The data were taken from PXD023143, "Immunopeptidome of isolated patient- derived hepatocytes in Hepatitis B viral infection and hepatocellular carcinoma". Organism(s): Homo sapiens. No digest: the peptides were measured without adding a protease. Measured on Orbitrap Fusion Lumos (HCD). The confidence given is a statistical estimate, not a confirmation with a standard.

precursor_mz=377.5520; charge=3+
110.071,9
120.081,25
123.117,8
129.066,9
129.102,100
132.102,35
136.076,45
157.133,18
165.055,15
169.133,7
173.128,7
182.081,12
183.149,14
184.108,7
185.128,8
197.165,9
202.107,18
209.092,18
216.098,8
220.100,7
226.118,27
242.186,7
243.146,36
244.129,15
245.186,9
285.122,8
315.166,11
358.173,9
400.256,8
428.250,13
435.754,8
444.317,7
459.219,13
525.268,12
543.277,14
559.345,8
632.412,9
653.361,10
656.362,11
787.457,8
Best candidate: TNKDLDKALL (prob. 90%)
Modified residues: none; Chemical formula: C49H87N13O17; Intensity explained: 14%; Cleavages seen: 7 of 9; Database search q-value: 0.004; Source protein: Hydroxymethylglutaryl-CoA synthase, mitochondrial (HMGCS2, P54868); Position in protein: 348-357; Organism: Homo sapiens; Neutral mass: 1129.634 Da
Ion assignments: 132.102 -> y1, 459.219 -> b4, 245.186 -> y2, 216.098 -> b2, 787.457 -> y7, 559.345 -> y5, 444.317 -> y4